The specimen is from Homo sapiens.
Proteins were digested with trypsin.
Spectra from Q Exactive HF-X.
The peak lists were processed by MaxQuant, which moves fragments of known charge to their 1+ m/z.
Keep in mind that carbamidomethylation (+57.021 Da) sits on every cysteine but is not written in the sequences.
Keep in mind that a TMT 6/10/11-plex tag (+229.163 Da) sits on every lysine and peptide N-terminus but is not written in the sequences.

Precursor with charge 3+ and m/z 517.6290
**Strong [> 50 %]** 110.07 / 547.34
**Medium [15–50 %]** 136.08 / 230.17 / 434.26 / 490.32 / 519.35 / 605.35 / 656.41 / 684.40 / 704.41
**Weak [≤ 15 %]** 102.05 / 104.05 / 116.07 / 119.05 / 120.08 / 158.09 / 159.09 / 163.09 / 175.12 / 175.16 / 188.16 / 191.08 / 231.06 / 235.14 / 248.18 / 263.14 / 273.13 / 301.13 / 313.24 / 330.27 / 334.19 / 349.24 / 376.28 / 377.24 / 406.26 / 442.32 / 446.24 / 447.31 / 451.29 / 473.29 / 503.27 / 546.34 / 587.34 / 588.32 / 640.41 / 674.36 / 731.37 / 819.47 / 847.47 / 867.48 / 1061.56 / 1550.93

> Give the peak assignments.
376.28 is y1 +K; 490.32 is y2 +N; 605.35 is y3 +D; 704.41 is y4 +V; 867.48 is y5 +Y; 377.24 is b1 +F; 434.26 is b2 +G; 547.34 is b3 +L; 684.40 is b4 +H; 847.47 is b5 +Y; 1061.56 is b7 +VD; 473.29 is y2-NH3; 587.34 is y3-H2O; 588.32 is y3-NH3; 349.24 is a1; 406.26 is a2; 519.35 is a3; 656.41 is a4; 819.47 is a5; 235.14 is internal YV-CO; 263.14 is internal YV; 273.13 is internal HY-CO; 301.13 is internal HY; 110.07 is immonium H; 120.08 is immonium F; 136.08 is immonium Y; 230.17 is cleaved tag

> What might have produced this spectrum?
FGLHYVDNK
Reliability: 99%
Close rivals: none

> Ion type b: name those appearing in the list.
b1, b2, b3, b4, b5 and b7.

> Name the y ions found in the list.
y1, y2, y3, y4 and y5.

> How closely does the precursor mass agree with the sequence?
m/z calculated: 517.6292. Resulting error: -0.4 ppm.

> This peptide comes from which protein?
Ezrin (EZR, P15311), residues 45 to 53.